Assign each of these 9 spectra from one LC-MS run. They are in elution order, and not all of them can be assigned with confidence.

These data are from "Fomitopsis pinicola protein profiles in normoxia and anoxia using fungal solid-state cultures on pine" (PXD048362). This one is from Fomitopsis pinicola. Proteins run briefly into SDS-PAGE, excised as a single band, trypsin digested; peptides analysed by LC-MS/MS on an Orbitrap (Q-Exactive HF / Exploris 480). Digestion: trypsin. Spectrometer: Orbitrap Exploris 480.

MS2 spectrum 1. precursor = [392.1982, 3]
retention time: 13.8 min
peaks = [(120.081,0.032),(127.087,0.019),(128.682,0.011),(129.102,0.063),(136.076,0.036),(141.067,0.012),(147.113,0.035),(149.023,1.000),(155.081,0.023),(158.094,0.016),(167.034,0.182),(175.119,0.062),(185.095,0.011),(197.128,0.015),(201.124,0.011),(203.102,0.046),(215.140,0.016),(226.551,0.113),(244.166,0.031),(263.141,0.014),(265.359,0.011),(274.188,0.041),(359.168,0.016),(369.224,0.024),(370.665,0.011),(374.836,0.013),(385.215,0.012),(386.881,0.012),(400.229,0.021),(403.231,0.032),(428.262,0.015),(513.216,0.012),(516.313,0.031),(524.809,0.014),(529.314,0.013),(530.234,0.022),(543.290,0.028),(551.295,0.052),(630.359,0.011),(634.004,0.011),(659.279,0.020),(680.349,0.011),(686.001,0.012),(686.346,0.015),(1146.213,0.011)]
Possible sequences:
1. RSDNGEIEVR [90%]
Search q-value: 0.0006
Protein: Eukaryotic translation initiation factor 3 subunit F (FOMPIDRAFT_1151491, S8F2J7)
Assignments: y1-NH3 (158.094), y1 (175.119), y2 (274.188), b3 (359.168), y3 (403.231), y4 (516.313), b5 (530.234), b6 (659.279)

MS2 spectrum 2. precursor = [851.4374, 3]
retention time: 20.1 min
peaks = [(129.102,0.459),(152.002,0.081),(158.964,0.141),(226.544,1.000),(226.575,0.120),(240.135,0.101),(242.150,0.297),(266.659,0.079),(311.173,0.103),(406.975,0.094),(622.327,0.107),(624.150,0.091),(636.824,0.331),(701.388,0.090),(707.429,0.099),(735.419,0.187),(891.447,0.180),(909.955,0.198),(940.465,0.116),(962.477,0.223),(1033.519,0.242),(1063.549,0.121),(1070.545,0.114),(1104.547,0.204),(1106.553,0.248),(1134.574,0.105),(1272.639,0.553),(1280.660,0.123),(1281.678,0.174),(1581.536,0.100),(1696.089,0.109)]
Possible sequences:
1. LGAVSGHLGGESSKPAAAAAEEKSEAK [90%]
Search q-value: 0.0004
Protein: fumarate reductase (NADH) (FOMPIDRAFT_1025451, S8FCR1)
Assignments: y1-H2O (129.102), internal PAA (240.135), b3 (242.150), internal PAAA (311.173), b7 (622.327), y13^2+ (636.824), b8 (735.419), y8 (891.447), y9 (962.477), y10 (1033.519), y11 (1104.547), y23^2+ (1106.553), b13-H2O (1134.574), y13 (1272.639), b14 (1280.660)

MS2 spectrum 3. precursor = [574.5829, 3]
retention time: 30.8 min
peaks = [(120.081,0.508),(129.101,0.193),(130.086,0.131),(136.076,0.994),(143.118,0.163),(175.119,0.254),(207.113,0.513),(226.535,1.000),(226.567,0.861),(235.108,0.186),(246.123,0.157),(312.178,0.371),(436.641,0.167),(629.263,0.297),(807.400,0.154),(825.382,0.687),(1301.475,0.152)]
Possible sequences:
1. YASWC[+57.0215]TQPVSDDHR [90%]
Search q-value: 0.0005
Protein: Importin N-terminal domain-containing protein (FOMPIDRAFT_1023791, S8E6X2)
Assignments: immonium Y (136.076), y1 (175.119), a2 (207.113), b2 (235.108), y2 (312.178), y5 (629.263), y7 (825.382)

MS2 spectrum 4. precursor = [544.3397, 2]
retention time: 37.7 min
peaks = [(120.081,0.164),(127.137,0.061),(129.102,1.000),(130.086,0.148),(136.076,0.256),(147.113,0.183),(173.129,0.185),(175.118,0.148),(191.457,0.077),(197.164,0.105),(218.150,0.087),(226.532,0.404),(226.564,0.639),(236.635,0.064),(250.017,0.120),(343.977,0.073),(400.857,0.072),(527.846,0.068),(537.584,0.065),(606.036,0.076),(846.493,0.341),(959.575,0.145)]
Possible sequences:
1. KLSLVTDIAK [90%]
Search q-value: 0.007
Protein: Cobalamin-independent methionine synthase MetE C-terminal/archaeal domain-containing protein (FOMPIDRAFT_1024052, S8FE31)
Assignments: y1-H2O (129.102), y1-NH3 (130.086), y1 (147.113), y2 (218.150), y8 (846.493), y9 (959.575)

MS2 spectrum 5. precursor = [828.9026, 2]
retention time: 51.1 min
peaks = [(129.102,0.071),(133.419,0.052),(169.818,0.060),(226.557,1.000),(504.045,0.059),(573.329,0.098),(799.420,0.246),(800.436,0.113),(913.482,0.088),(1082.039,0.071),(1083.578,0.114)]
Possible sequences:
1. LDTEDGLNPEPSLEK [60%]
Assignments: y1-H2O (129.102), y5 (573.329), y7 (799.420), y10 (1083.578)

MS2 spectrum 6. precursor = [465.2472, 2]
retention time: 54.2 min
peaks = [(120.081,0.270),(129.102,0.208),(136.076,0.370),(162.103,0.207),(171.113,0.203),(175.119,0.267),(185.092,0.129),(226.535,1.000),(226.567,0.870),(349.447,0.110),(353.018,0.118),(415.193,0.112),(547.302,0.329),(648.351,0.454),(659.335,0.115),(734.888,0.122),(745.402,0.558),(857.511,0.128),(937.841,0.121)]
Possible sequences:
1. [+42.0106]-AAPTQMLR [99%]
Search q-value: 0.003
Protein: NAD-binding protein (FOMPIDRAFT_134876, S8EQW0)
Assignments: y1 (175.119), b2 (185.092), y4 (547.302), y5 (648.351), y6 (745.402)

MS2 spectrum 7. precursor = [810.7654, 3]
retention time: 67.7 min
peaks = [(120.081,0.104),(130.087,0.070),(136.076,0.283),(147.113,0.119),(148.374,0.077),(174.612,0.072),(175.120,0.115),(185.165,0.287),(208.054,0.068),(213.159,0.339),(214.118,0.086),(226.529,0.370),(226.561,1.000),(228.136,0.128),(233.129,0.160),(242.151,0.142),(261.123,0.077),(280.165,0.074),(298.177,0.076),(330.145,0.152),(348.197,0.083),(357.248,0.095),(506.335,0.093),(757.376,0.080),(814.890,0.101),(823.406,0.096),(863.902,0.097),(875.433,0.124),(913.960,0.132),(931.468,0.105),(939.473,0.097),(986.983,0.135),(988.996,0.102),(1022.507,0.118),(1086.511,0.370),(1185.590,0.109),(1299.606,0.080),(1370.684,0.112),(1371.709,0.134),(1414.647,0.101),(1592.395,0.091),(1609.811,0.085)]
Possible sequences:
1. VLLQVQGQGHGGTQYTGVFDVVK [90%]
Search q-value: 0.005
Protein: Mitochondrial carrier (FOMPIDRAFT_1022073, S8EFP6)
Assignments: immonium F (120.081), y1-NH3 (130.087), immonium Y (136.076), y1 (147.113), a2 (185.165), b2 (213.159), y17^2+ (875.433), y19^2+ (988.996), y13 (1370.684)

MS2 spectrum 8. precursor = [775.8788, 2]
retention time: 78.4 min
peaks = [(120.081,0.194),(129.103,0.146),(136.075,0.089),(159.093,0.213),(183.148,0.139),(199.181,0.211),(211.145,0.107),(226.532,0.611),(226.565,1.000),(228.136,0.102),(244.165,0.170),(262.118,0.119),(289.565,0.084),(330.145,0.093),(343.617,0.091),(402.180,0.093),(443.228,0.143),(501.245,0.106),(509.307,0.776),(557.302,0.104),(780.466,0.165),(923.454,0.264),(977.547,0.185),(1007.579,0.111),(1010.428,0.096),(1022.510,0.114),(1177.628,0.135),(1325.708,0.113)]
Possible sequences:
1. INDWVAISNEFDK [90%]
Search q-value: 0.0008
Assignments: immonium F (120.081), y1-H2O (129.103), immonium W (159.093), b2 (228.136), y8 (923.454), y9 (1022.510)

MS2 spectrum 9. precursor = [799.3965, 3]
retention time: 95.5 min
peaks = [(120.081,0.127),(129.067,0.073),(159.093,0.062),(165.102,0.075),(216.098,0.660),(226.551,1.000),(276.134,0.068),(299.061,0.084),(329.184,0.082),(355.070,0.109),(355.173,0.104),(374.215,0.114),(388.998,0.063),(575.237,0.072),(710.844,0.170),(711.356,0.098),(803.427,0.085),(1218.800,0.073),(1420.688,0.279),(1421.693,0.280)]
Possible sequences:
1. TNIWSVFQPLYEDKWDQAR [90%]
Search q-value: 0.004
Protein: Thioredoxin domain-containing protein (FOMPIDRAFT_40806, S8EDP7)
Assignments: immonium F (120.081), immonium W (159.093), b2 (216.098), internal FQ (276.134), b3 (329.184), y3 (374.215), y11^2+ (710.844), y6 (803.427), y11 (1420.688), y11 iso1 (1421.693)